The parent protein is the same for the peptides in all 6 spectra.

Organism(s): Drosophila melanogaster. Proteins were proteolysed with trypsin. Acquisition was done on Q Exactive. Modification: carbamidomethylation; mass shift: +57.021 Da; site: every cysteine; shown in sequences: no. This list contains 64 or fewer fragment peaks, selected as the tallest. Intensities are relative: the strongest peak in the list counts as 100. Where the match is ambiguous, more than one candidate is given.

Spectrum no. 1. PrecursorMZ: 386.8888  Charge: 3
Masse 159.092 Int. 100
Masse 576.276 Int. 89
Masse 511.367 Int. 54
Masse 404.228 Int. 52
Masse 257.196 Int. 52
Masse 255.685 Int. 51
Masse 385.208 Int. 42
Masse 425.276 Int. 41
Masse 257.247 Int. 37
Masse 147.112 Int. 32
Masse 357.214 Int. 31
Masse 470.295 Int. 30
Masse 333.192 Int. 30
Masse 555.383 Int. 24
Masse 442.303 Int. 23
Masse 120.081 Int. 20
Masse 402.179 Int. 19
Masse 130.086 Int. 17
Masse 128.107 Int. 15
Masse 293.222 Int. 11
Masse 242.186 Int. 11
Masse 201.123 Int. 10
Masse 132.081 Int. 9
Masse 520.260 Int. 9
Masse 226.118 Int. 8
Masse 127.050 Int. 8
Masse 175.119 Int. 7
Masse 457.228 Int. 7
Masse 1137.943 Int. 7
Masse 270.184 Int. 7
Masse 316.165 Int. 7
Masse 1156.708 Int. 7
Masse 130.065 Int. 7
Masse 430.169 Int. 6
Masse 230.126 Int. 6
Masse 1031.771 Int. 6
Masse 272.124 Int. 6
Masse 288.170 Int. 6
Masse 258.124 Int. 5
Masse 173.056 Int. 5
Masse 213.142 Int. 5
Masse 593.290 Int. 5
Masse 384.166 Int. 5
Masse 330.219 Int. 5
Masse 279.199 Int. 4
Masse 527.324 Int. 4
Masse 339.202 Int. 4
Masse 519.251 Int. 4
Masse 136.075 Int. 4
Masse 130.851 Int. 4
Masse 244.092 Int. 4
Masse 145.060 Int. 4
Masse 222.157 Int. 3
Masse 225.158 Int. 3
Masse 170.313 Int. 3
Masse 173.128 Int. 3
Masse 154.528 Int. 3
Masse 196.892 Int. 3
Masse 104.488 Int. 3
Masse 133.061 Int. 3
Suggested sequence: LKDLLGDAWK [99%]
What each peak is: y1-NH3+ = 130.086, int GD-CO = 145.060, y1+ = 147.112, W immonium = 159.092, int GD = 173.056, b2-NH3+ = 225.158, b2+ = 242.186, int GDA = 244.092, int AW = 258.124, y2-NH3+ = 316.165, y2+ = 333.192, b3-H2O+ = 339.202, b3+ = 357.214, y3+ = 404.228, int GDAW = 430.169, a4+ = 442.303, b4+ = 470.295, y4+ = 519.251, y5+ = 576.276

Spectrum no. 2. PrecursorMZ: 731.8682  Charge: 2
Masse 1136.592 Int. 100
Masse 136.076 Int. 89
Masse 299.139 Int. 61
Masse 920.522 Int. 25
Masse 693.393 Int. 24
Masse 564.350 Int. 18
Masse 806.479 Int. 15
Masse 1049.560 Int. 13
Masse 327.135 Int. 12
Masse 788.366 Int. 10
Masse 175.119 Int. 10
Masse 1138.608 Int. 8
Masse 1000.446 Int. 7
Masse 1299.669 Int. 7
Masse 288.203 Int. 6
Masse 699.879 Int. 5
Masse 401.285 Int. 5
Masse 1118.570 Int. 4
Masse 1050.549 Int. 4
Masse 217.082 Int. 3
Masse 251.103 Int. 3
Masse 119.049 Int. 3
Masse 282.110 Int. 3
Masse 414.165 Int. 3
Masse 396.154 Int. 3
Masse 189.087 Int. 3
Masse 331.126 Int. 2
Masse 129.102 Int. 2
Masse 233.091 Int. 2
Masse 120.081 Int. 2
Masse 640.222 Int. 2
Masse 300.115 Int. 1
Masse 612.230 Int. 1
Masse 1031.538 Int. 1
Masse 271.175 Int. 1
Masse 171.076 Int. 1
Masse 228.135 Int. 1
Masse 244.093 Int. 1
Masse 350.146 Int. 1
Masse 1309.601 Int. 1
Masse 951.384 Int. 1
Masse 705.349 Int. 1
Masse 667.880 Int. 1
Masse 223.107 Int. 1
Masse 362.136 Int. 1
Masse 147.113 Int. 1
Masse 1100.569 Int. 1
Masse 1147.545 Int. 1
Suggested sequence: YYSENLEYIIR [90%]
What each peak is: Y immonium = 136.076, y1+ = 175.119, int SE-CO = 189.087, int SE = 217.082, int YS-CO = 223.107, int NL = 228.135, int YS-H2O = 233.091, int EN = 244.093, int YS = 251.103, y2-NH3+ = 271.175, y2+ = 288.203, a2+ = 299.139, b2+ = 327.135, int SEN = 331.126, b3-H2O+ = 396.154, y3+ = 401.285, b3+ = 414.165, y4+ = 564.350, b5-NH3+ = 640.222, y5+ = 693.393, y6+ = 806.479, y7+ = 920.522, y8+ = 1049.560, y9+ = 1136.592, y10+ = 1299.669

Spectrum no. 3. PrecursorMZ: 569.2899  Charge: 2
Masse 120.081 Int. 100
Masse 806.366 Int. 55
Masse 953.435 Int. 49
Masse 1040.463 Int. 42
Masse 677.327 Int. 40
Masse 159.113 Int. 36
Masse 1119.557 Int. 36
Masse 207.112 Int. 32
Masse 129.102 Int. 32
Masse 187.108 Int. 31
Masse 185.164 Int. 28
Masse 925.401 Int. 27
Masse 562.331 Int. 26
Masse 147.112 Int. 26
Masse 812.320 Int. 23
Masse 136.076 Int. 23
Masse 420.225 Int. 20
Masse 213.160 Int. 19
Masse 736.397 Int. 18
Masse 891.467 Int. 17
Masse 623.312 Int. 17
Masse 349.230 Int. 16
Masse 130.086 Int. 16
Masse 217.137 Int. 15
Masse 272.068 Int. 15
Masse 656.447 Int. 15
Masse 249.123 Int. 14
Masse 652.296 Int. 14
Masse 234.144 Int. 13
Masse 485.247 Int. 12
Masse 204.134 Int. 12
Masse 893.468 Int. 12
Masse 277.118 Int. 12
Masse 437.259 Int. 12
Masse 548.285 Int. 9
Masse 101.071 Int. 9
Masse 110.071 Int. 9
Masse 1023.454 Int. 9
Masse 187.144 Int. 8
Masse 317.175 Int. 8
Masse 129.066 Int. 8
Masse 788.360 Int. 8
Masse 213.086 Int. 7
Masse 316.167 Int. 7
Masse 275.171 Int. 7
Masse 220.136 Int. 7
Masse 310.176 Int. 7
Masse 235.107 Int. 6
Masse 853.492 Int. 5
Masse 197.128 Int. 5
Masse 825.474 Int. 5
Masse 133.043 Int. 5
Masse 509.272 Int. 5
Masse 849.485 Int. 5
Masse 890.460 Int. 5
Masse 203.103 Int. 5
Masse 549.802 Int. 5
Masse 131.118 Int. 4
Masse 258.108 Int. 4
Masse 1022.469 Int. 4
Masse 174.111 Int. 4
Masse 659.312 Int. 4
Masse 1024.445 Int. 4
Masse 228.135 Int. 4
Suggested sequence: QCIINSFAGK [99%]
What each peak is: a1+ = 101.071, F immonium = 120.081, y1-H2O+ = 129.102, y1-NH3+ = 130.086, C(cam) immonium = 133.043, y1+ = 147.112, y2-NH3+ = 187.108, y2+ = 204.134, b2-NH3+ = 272.068, y3+ = 275.171, y5+ = 509.272, y6+ = 623.312, y7+ = 736.397, y8+ = 849.485
Apparently also in the isolation window: VSFEEQWSK, charge 2, m/z 570.27; its peaks: y2+ = 234.144, y3+ = 420.225, y4+ = 548.285, y5+ = 677.327, y6+ = 806.366, y7+ = 953.435, y8+ = 1040.463

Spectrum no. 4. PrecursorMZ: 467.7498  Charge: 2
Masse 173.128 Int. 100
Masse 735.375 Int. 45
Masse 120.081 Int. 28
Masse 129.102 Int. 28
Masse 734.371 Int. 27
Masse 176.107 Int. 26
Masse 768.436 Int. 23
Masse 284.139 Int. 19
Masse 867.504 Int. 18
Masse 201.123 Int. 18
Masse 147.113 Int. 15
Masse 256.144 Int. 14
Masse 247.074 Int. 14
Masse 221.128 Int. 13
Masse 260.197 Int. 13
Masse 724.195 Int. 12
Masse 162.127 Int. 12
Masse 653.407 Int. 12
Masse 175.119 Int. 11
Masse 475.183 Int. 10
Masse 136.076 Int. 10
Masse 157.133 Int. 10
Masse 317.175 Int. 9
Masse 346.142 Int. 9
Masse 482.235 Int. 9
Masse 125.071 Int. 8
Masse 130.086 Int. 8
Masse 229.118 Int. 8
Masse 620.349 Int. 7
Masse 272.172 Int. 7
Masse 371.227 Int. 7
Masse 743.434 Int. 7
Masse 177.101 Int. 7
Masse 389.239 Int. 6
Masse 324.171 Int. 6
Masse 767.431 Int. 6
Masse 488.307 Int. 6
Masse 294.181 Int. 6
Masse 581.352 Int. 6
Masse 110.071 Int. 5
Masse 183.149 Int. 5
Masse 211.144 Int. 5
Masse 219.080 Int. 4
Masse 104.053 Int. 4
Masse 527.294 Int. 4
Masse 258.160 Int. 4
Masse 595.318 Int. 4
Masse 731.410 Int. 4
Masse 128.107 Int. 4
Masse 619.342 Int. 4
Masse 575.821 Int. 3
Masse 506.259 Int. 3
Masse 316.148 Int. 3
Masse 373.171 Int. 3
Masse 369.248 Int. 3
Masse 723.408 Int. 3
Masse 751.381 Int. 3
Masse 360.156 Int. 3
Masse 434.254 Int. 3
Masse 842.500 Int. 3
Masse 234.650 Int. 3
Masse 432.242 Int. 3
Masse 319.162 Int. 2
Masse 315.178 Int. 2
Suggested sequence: SLDMVELK [99%]
What each peak is: M immonium = 104.053, y1-H2O+ = 129.102, y1-NH3+ = 130.086, y1+ = 147.113, a2+ = 173.128, b2+ = 201.123, y2+ = 260.197, b3+ = 316.148, int DMV = 346.142, int LDM = 360.156, y3-H2O+ = 371.227, y3+ = 389.239, int DMVE = 475.183, y4+ = 488.307, y5+ = 619.342, y6+ = 734.371

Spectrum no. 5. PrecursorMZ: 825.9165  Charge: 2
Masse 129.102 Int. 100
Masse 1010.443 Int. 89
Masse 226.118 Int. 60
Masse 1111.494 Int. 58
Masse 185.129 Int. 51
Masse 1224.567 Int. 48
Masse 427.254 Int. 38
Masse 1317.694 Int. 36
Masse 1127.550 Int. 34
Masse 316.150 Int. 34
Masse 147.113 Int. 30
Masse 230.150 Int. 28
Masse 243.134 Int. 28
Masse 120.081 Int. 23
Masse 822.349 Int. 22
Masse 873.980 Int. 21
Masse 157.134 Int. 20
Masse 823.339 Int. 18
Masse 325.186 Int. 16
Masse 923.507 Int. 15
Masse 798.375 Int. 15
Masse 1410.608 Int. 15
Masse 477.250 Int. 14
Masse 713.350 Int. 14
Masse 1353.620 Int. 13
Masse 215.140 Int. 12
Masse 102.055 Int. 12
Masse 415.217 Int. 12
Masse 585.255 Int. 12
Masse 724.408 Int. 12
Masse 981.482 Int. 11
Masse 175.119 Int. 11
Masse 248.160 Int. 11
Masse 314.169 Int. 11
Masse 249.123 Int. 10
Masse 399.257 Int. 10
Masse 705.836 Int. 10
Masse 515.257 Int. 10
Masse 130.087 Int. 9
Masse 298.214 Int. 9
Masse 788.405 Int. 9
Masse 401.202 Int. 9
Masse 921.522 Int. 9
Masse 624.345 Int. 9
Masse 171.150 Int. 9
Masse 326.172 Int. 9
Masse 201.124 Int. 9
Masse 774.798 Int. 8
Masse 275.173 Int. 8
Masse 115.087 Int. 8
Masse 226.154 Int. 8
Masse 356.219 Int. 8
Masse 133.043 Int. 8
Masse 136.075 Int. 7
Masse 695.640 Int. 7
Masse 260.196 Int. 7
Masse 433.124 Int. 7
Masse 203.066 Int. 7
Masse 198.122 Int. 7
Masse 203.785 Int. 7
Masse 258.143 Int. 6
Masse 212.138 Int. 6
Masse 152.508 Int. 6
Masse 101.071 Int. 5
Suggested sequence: LALELTSTSEEAMQK [99%]
What each peak is: Q immonium = 101.071, E immonium = 102.055, y1-H2O+ = 129.102, y1-NH3+ = 130.087, y1+ = 147.113, a2+ = 157.134, b2+ = 185.129, y2-NH3+ = 258.143, y2+ = 275.173, b3+ = 298.214, int ALE = 314.169, int LEL = 356.219, a4+ = 399.257, b4+ = 427.254, y4+ = 477.250, y9+ = 1010.443, y10+ = 1111.494, y11+ = 1224.567, y12+ = 1353.620

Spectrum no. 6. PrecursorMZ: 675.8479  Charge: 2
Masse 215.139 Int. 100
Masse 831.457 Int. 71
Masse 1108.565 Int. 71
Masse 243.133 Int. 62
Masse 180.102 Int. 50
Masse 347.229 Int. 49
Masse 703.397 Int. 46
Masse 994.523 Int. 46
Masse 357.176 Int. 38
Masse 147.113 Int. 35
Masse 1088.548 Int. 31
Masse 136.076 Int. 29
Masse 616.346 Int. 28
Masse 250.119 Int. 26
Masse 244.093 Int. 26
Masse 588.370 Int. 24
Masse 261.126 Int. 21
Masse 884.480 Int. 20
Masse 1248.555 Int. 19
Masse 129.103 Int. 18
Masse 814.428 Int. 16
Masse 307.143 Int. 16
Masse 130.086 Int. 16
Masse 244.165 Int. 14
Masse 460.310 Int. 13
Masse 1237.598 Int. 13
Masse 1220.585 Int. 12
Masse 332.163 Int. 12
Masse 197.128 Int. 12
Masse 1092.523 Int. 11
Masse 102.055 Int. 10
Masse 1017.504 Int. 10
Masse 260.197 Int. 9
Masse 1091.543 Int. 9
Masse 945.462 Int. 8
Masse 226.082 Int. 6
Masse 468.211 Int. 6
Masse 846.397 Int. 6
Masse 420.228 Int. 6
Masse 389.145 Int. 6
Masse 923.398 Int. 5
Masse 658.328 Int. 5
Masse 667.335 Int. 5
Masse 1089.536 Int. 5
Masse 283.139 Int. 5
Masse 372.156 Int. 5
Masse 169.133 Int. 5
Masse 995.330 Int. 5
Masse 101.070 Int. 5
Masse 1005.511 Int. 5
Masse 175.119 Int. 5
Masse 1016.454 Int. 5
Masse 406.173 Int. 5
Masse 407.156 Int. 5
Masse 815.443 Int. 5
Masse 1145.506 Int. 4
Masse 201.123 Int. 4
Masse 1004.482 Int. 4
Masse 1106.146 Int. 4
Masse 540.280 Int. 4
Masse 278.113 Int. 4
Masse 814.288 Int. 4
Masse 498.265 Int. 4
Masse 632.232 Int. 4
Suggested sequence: IENYQDQISLK [99%]
What each peak is: Q immonium = 101.070, E immonium = 102.055, y1-H2O+ = 129.103, y1-NH3+ = 130.086, Y immonium = 136.076, y1+ = 147.113, int IS = 201.123, a2+ = 215.139, int EN-H2O = 226.082, b2+ = 243.133, int EN = 244.093, int NY-CO = 250.119, y2+ = 260.197, int NY = 278.113, y3+ = 347.229, b3+ = 357.176, int ENY-H2O = 389.145, int NYQ = 406.173, int ENY = 407.156, y4+ = 460.310, y5+ = 588.370, precursor-NH3++ = 667.335, y6+ = 703.397, y7-NH3+ = 814.428, y7+ = 831.457, y8+ = 994.523, y9-NH3+ = 1091.543, y9+ = 1108.565, y10-NH3+ = 1220.585, y10+ = 1237.598

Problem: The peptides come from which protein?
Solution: Occludin-Related Y (ORY, Q5LJN3).

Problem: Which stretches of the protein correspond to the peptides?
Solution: LALELTSTSEEAMQK (108-122), LKDLLGDAWK (123-132), YYSENLEYIIR (205-215), IENYQDQISLK (480-490), SLDMVELK (823-830), QCIINSFAGK (833-842).

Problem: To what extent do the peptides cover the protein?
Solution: 7% coverage, from 65 of 914 residues.